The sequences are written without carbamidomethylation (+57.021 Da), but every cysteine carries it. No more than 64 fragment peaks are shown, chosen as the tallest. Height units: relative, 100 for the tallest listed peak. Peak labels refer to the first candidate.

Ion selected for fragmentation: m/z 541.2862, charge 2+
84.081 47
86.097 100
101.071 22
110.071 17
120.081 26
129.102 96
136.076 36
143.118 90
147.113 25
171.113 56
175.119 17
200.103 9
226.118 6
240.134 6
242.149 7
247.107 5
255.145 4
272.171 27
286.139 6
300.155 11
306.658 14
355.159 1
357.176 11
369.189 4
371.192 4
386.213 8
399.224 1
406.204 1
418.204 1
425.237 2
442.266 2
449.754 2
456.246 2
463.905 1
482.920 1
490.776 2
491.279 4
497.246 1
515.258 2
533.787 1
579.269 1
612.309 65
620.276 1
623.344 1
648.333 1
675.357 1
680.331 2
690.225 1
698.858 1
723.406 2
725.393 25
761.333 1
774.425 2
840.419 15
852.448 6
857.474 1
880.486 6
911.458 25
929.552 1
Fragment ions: 86.10 Imm-L/I, 143.12 a2, 171.11 b2, 175.12 y1, 242.15 b3, 255.15 y2-NH3, 272.17 y2, 286.14 int. VAD, 300.16 int. ADL, 306.66 y5++, 357.18 b4, 369.19 y3-NH3, 386.21 y3, 399.22 int. VADL, 497.25 y4-H2O, 515.26 y4, 612.31 y5, 725.39 y6, 840.42 y7, 911.46 y8
Shortlist:
  AVADLPENPR, probability 99%
Mods: none
Chemical formula: C46H76N14O16
Precursor mass error: +1.4 ppm
Share of listed intensity explained: 58%
Neutral mass: 1080.558 Da
Order not shown by the fragments: A1-V2

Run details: Digestion enzyme: trypsin. Recorded on Q Exactive HF.